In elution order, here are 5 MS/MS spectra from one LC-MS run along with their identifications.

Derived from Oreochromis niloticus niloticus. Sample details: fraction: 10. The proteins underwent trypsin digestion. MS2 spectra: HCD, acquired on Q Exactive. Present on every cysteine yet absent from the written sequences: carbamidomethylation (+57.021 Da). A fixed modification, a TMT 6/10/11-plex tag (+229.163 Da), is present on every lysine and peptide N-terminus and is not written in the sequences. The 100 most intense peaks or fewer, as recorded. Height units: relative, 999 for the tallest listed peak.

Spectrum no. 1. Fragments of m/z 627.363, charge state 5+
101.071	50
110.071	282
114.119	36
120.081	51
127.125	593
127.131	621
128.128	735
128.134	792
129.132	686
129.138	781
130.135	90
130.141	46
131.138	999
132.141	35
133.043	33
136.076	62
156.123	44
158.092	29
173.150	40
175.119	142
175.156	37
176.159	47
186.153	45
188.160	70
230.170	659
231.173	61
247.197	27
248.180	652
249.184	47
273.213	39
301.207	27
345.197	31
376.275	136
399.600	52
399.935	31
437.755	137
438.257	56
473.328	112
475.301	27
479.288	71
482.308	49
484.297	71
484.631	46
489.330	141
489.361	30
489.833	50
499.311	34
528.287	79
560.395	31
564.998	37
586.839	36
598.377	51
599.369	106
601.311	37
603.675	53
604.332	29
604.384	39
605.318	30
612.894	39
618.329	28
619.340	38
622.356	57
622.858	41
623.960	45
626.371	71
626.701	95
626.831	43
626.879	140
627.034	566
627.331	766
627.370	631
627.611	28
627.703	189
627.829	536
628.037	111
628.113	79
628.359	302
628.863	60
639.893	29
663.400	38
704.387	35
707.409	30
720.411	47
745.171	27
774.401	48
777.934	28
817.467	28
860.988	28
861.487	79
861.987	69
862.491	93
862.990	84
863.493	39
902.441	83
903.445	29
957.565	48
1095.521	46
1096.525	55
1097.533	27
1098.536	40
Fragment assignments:
imm. Q	101.071
reporter	127.125
reporter	127.131
reporter	128.128
reporter	128.134
reporter	129.132
reporter	129.138
reporter	130.135
reporter	130.141
reporter	131.138
reporter isotope	132.141
imm. Y	136.076
intact tag	230.170
intact tag isotope	231.173
y1	376.275
b9 3+	484.297
b9 3+ isotope	484.631
y2	489.361
b5-NH3 2+	499.311
y3	560.395
b11 3+	564.998
y6 2+	598.377
b7-NH3 2+	604.384
b7 2+	612.894
y8 2+	720.411
Shortlist:
* RSPSKPLPEQNDEYKDALK picked at isotope +1 - 0.85
Protein's organism: Oreochromis niloticus
Residues whose order the peaks leave open: R1-L7, P8-E9, Q10-N11, D12-E13, Y14-D16

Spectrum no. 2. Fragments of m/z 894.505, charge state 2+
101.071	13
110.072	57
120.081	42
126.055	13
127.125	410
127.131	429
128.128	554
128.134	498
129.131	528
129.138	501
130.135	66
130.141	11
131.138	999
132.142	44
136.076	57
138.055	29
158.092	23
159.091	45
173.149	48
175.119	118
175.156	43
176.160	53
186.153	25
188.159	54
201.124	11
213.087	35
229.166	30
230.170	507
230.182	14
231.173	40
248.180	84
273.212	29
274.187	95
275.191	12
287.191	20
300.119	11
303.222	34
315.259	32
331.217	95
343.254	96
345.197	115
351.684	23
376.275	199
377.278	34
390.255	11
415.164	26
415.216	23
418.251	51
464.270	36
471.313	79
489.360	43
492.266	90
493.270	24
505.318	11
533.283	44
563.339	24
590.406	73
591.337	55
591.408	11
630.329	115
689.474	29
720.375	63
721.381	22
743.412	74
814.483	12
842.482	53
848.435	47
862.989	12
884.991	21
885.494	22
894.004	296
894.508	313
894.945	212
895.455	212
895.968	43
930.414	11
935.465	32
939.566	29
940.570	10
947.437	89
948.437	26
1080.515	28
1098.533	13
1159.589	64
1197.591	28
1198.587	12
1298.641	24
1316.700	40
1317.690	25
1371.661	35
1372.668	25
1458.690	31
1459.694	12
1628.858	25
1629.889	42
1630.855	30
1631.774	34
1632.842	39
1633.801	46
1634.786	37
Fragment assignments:
imm. Q	101.071
imm. F	120.081
reporter	127.125
reporter	127.131
reporter	128.128
reporter	128.134
reporter	129.131
reporter	129.138
reporter	130.135
reporter	130.141
reporter	131.138
reporter isotope	132.142
imm. Y	136.076
intact tag	230.170
intact tag isotope	231.173
b1	345.197
y1	376.275
y1 isotope	377.278
a2	464.270
y2	489.360
b2	492.266
b2 isotope	493.270
a3	563.339
y3	590.406
b3	591.337
y3 isotope	591.408
y4	689.474
b4	720.375
b4 isotope	721.381
b5	848.435
prec-H2O 2+	884.991
prec-H2O 2+ isotope	885.494
prec 2+	894.004
prec 2+ isotope	894.508
b6	935.465
y6	939.566
y6 isotope	940.570
b7-H2O	1080.515
b7	1098.533
b8	1197.591
b8 isotope	1198.587
b9	1298.641
Shortlist:
* DFVEQSYVTLK picked at isotope +1 - 0.99
Protein's organism: Oreochromis niloticus
Residues whose order the peaks leave open: none

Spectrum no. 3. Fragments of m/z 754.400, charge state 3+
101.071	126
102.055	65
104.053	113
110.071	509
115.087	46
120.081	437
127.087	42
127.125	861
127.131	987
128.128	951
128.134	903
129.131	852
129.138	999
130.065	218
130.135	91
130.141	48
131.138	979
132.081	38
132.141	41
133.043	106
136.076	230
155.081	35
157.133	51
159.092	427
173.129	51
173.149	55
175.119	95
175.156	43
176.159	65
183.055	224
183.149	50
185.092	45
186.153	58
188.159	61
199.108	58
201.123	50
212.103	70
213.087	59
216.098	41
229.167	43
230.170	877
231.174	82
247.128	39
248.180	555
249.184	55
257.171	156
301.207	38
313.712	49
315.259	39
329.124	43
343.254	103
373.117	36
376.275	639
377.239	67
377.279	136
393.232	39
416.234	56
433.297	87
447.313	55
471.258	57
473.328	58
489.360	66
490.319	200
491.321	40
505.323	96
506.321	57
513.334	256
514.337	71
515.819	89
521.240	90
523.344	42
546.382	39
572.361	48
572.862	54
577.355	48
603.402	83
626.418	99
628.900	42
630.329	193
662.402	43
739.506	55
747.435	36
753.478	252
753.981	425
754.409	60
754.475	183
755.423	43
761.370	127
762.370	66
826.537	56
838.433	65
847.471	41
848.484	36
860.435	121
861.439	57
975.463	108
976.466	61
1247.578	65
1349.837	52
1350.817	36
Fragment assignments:
imm. Q	101.071
imm. M	104.053
imm. H	110.071
reporter	127.125
reporter	127.131
reporter	128.128
reporter	128.134
reporter	129.131
reporter	129.138
reporter	130.135
reporter	130.141
reporter	131.138
reporter isotope	132.141
imm. W	159.092
intact tag	230.170
intact tag isotope	231.174
y2 2+	257.171
b1	301.207
y3 2+	313.712
y1	376.275
y1 isotope	377.279
b2	416.234
y2	513.334
y2 isotope	514.337
y3	626.418
b4	630.329
y4	739.506
b5	761.370
b5 isotope	762.370
y5	826.537
b6	860.435
b6 isotope	861.439
b7	975.463
b7 isotope	976.466
b10	1247.578
Shortlist:
* ADVDMVDQSGWSLLHK picked at isotope +2 - 0.99
Protein's organism: Oreochromis niloticus
Residues whose order the peaks leave open: V3-D4, Q8-G10

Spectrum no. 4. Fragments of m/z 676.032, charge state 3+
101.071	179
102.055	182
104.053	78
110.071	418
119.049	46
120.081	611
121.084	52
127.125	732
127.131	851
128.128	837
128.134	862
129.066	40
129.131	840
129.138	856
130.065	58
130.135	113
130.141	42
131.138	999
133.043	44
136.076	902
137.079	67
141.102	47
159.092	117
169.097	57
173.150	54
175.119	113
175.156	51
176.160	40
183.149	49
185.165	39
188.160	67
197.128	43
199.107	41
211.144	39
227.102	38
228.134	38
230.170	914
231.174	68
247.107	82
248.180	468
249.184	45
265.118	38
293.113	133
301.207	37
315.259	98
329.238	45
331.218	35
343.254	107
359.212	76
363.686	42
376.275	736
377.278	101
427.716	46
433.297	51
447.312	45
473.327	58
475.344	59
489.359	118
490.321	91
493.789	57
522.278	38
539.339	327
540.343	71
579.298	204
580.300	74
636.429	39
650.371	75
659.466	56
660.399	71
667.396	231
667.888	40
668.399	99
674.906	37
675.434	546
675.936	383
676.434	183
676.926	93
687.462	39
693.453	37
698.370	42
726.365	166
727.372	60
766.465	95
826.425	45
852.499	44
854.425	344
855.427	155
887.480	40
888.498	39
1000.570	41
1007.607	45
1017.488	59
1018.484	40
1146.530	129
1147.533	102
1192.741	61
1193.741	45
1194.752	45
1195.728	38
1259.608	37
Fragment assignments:
imm. Q	101.071
imm. E	102.055
imm. F	120.081
imm. F isotope	121.084
reporter	127.125
reporter	127.131
reporter	128.128
reporter	128.134
reporter	129.131
reporter	129.138
reporter	130.135
reporter	130.141
reporter	131.138
imm. Y	136.076
imm. Y isotope	137.079
int(VQ)	228.134
intact tag	230.170
intact tag isotope	231.174
int(YE-CO)	265.118
int(YE)	293.113
a1	331.218
b1	359.212
y1	376.275
y1 isotope	377.278
b2	522.278
y2	539.339
y2 isotope	540.343
b3	579.298
b3 isotope	580.300
y3	667.396
y3 isotope	668.399
a4	698.370
b4	726.365
b4 isotope	727.372
y4	766.465
a5	826.425
b5	854.425
b5 isotope	855.427
b6	1017.488
b6 isotope	1018.484
b7	1146.530
b7 isotope	1147.533
b8	1259.608
Shortlist:
* EYGFQYELVQYK picked at isotope +1 - 0.99
Protein's organism: Oreochromis niloticus
Residues whose order the peaks leave open: none

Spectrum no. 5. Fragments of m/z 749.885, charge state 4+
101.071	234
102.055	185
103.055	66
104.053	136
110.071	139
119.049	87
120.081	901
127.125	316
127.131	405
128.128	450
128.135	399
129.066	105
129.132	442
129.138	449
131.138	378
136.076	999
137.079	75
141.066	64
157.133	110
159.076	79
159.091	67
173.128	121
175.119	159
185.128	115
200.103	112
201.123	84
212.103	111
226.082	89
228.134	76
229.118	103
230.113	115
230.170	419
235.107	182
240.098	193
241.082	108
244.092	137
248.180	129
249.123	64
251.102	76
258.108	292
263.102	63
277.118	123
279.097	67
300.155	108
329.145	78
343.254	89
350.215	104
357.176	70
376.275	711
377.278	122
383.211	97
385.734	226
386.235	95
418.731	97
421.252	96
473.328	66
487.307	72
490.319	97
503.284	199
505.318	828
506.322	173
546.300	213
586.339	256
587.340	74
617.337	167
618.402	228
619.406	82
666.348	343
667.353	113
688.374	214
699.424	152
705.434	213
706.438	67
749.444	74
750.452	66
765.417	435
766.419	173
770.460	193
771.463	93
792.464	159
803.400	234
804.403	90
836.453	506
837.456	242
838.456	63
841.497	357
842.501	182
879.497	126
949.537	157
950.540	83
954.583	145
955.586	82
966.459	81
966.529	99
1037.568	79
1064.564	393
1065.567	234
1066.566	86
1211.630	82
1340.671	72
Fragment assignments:
imm. Q	101.071
imm. E	102.055
reporter	127.125
reporter	127.131
reporter	128.128
reporter	128.135
reporter	129.132
reporter	129.138
reporter	131.138
imm. Y	136.076
imm. Y isotope	137.079
y1	175.119
int(AAS-H2O)	212.103
int(AAS)	230.113
intact tag	230.170
int(DAA)	258.108
int(AQE)	329.145
int(ELN)	357.176
y5	546.300
b3	586.339
b3 isotope	587.340
y6	617.337
y7	688.374
b4	699.424
b5	770.460
b5 isotope	771.463
y8	803.400
y8 isotope	804.403
b6	841.497
b6 isotope	842.501
b7	954.583
b7 isotope	955.586
y9	966.459
Shortlist:
* VEQIAAIAQELNELDYYDAASVNAR picked at isotope +1 - 0.95
Protein's organism: Oreochromis niloticus
Residues whose order the peaks leave open: V1-Q3, A8-Y16, S21-A24